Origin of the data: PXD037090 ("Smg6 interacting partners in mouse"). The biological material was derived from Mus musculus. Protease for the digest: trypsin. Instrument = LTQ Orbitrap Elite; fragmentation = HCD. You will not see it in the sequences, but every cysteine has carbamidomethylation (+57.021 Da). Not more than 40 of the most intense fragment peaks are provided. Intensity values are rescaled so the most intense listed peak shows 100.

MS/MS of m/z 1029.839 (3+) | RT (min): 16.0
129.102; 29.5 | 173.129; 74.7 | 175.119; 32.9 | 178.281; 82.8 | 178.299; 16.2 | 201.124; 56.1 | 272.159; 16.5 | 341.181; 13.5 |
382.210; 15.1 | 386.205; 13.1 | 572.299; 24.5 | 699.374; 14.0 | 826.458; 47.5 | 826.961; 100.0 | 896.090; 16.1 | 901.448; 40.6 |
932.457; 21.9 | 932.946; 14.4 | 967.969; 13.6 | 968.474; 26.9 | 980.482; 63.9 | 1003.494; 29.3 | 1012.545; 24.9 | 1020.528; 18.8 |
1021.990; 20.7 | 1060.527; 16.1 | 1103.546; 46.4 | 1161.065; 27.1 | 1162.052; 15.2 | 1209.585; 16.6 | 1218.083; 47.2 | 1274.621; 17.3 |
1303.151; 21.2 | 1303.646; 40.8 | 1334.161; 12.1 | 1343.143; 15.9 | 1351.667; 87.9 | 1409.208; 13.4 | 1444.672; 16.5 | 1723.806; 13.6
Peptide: SIANPGLNDSLAAGSLRPSNGDSPSHPYHR
Confidence in the match: 90%
Mods: none
Bond coverage: 14 of 29
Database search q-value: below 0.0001
From protein: STE20-related kinase adapter protein alpha (Strada, Q3UUJ4)
Protein positions: 317-346
Order not shown by the fragments: S1-I2, S10-L11, G14-D22, S23-H26, P27-H29
Fragment assignments: 175.119 is y1 | 572.299 is y4 | 980.482 is y8 | 932.457 is y17^2+ | 967.969 is y18^2+ | 1003.494 is y19^2+ | 1103.546 is y21^2+ | 1161.065 is y22^2+ | 1218.083 is y23^2+ | 1274.621 is y24^2+ | 1303.151 is y25^2+ | 1351.667 is y26^2+ | 201.124 is b2 | 272.159 is b3 | 386.205 is b4 | 1209.585 is y23-17^2+ | 1343.143 is y26-17^2+ | 173.129 is a2 | 382.210 is internal NPGL | 968.474 is y18^2+ 13C | 1303.646 is y25^2+ 13C